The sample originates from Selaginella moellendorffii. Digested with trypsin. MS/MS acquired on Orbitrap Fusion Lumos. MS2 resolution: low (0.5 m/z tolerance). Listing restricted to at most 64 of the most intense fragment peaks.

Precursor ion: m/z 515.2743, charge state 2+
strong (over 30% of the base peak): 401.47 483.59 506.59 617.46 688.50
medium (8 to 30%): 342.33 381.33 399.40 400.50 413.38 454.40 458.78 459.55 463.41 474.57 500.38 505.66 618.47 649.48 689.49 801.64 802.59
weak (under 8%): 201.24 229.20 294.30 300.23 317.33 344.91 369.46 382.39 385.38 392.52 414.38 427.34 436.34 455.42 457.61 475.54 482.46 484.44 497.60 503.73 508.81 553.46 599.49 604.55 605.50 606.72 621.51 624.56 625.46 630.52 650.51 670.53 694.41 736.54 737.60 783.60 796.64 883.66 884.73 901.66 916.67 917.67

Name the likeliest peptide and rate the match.
IDIAVHSM[+15.9949]K (99%)

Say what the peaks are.
y7²⁺ 401.47
precursor-H2O²⁺ 506.59
y6 688.50
y5 617.46
y7 801.64
y8²⁺ 458.78
y6+i 689.49
b6 649.48
y3 381.33
y7+i 802.59
b4 413.38
y4-H2O 500.38
b3 342.33
y5+i 618.47
y8 916.67
b8 883.66
b2 229.20
b6+i 650.51
y8+i 917.67
y6-H2O 670.53
b7 736.54
a2 201.24
y2 294.30
a6 621.51
a4 385.38
y7-H2O 783.60
y5-H2O 599.49
y3+i 382.39
b8+i 884.73
b4+i 414.38

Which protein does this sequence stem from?
Porphobilinogen deaminase, chloroplastic (SELMODRAFT_447969, D8T3U1), residues 117 to 125; number of other genes with the same peptide: 1.

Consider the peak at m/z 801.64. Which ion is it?
Peak at m/z 801.64, assigned y7: the last 7 residues (IAVHSMK), charge 1+.

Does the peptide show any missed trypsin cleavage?
No.

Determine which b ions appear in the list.
b2, b3, b4, b6, b7 and b8.